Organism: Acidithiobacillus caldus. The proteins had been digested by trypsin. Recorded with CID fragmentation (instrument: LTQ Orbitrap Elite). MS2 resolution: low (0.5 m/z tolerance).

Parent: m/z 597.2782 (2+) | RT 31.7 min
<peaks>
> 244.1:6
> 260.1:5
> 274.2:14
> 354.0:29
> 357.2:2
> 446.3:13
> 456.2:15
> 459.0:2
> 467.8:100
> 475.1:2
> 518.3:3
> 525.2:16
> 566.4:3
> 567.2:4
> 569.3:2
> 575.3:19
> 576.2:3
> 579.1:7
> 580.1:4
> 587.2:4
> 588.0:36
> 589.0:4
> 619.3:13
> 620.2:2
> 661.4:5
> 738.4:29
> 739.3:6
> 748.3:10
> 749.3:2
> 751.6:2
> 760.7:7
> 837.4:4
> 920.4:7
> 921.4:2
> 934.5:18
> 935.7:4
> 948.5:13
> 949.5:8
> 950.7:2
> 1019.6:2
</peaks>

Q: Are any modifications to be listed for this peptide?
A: No modification to report.

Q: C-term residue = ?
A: Arginine (R)

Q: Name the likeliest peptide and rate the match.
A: SGDPVYEGDVR (confidence 99%)

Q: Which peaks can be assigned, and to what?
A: b3 at 260.1 | y2 at 274.2 | b4 at 357.2 | y4 at 446.3 | b5 at 456.2 | y8^2 at 467.8 | y9^2 at 525.2 | y5 at 575.3 | y5 iso1 at 576.2 | p-H2O^2 at 588.0 | b6 at 619.3 | b6 iso1 at 620.2 | y6 at 738.4 | y6 iso1 at 739.3 | b7 at 748.3 | b7 iso1 at 749.3 | y7 at 837.4 | b9 at 920.4 | b9 iso1 at 921.4 | y8 at 934.5 | y8 iso1 at 935.7

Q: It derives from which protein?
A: Disulfide reductase (BAE30_06745, A0A1E7YWJ5), residues 111 to 121; number of other genes with the same peptide: 1.

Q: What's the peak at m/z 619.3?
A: m/z: 619.3 | Ion: b6 | Description: the first 6 residues (SGDPVY), charge 1+

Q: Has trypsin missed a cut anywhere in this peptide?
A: None present.